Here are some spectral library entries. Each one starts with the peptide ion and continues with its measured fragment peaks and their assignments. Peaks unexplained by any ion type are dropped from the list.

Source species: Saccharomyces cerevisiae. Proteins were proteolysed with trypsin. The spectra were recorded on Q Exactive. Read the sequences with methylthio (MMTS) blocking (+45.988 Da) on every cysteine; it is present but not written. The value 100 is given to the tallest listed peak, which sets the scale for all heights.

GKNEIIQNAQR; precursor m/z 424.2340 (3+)
101.071 | 38 [imm Q]
102.055 | 16 [imm E]
112.087 | 11 [imm R-NH3]
158.092 | 10 [y1-NH3]
175.119 | 47 [y1]
186.123 | 16 [b2]
286.150 | 16 [y2-NH3]
303.177 | 21 [y2]
339.167 | 10 [internal NEI-H2O]
357.177 | 26 [internal NEI]
374.214 | 40 [y3]
411.198 | 11 [b4-H2O]
429.209 | 28 [b4]
471.229 | 17 [y4-NH3]
488.256 | 100 [y4]
524.285 | 12 [b5-H2O]
525.269 | 21 [b5-NH3]
542.293 | 50 [b5]
599.288 | 66 [y5-NH3]
616.314 | 66 [y5]
729.399 | 12 [y6]
Confidence: 99%

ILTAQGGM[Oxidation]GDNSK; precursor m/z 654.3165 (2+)
101.071 | 16 [imm Q]
129.102 | 32 [y1-H2O]
147.112 | 15 [y1]
173.092 | 13 [internal TA]
199.180 | 100 [a2]
227.175 | 73 [b2]
310.213 | 13 [b3-H2O]
328.222 | 16 [b3]
348.186 | 11 [y3]
381.250 | 12 [b4-H2O]
414.235 | 13 [internal LTAQ]
520.234 | 12 [y5]
717.310 | 33 [y8-CH4SO]
781.309 | 51 [y8]
892.343 | 15 [y9-NH3]
909.371 | 34 [y9]
980.409 | 35 [y10]
1081.449 | 50 [y11]
Confidence: 99%

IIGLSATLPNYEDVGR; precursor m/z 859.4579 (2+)
136.075 | 15 [imm Y]
159.076 | 5 [internal SA]
173.128 | 14 [internal LS-CO]
175.118 | 7 [y1]
199.180 | 27 [a2]
201.123 | 15 [internal LS]
227.175 | 8 [b2]
284.196 | 41 [b3]
331.207 | 20 [y3]
638.384 | 4 [b7-H2O]
949.432 | 100 [y8]
1062.519 | 18 [y9]
1163.566 | 31 [y10]
1234.601 | 30 [y11]
1321.634 | 43 [y12]
1491.734 | 24 [y14]
Confidence: 99%